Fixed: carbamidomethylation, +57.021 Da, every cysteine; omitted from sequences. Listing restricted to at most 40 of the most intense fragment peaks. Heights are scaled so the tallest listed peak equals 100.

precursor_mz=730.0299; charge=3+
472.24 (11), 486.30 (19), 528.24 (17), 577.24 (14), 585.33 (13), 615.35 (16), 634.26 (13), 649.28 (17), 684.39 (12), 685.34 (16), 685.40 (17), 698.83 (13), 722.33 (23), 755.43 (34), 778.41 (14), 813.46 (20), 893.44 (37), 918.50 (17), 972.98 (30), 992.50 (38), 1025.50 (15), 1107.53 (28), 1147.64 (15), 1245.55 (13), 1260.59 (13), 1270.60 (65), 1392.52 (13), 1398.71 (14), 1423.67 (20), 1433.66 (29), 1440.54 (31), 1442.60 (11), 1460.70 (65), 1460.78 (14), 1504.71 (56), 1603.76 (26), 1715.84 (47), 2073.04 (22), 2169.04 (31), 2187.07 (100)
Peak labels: y10+ (1270.60) | y12+ (1504.71) | y8+ (992.50) | y7+ (893.44) | b7+ (755.43) | b16++ (972.98) | y11+ (1433.66) | y9+ (1107.53) | y13+ (1603.76) | y17+ (2073.04) | y4+ (486.30) | b8+ (918.50) | y5+ (615.35) | y6+ (778.41) | b5+ (585.33) | b6+ (684.39) | b4+ (472.24)
Sequence: DKDLLVAYYDVDYEKNPK [0.99]
Mods: none
Calculated monoisotopic mass: 2187.0736 Da
Share of listed intensity explained: 46%
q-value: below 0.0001
Order not fixed by the main ion series: K2-L4, K15-N16, P17-K18

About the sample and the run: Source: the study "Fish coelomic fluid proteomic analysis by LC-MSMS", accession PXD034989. Proteins were cut into peptides with trypsin. The mass spectrometer was timsTOF Pro.